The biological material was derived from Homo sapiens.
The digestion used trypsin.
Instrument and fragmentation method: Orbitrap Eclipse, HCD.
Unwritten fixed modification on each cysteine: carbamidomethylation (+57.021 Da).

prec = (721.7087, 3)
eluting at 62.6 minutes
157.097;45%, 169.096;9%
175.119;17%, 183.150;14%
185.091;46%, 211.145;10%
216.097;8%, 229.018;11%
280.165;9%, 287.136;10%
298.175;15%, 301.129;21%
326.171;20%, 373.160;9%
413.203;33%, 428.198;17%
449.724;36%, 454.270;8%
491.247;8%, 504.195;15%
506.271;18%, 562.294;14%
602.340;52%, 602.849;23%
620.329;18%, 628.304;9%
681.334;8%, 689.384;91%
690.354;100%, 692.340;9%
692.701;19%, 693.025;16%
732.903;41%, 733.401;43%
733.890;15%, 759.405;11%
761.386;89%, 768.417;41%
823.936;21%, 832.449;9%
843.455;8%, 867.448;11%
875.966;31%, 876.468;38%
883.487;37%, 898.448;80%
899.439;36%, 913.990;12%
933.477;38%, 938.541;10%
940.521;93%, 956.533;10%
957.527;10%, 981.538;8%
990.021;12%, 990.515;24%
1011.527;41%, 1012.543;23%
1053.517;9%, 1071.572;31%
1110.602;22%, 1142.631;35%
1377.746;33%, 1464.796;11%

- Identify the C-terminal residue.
  Arginine, R.

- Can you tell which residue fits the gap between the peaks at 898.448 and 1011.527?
  Observed 113.079, residue mass 113.084, matched to leucine or isoleucine (L/I).

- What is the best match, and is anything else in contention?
  SPLDSQASPGLVLHAGAATSQR - very strong, 99%

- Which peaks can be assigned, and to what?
  y1 = 175.119 | y5 = 562.294 | y7 = 690.354 | y8 = 761.386 | y9 = 898.448 | y9 2+ = 449.724 | y10 = 1011.527 | y10 2+ = 506.271 | y11 = 1110.602 | y14 = 1377.746 | y14 2+ = 689.384 | y15 = 1464.796 | y15 2+ = 732.903 | y16 2+ = 768.417 | y17 2+ = 832.449 | y18 2+ = 875.966 | y19 2+ = 933.477 | y20 2+ = 990.021 | y21 3+ = 692.701 | b2 = 185.091 | b3 = 298.175 | b4 = 413.203 | b11 = 1053.517 | y16-H2O 2+ = 759.405 | y17-NH3 2+ = 823.936 | y18-NH3 2+ = 867.448 | b3-H2O = 280.165 | a2 = 157.097 | PL-CO internal = 183.150 | PL internal = 211.145 | SQ internal = 216.097 | SQA internal = 287.136 | PLD internal = 326.171 | y15 2+ 13C = 733.401 | y18 2+ 13C = 876.468 | y20 2+ 13C = 990.515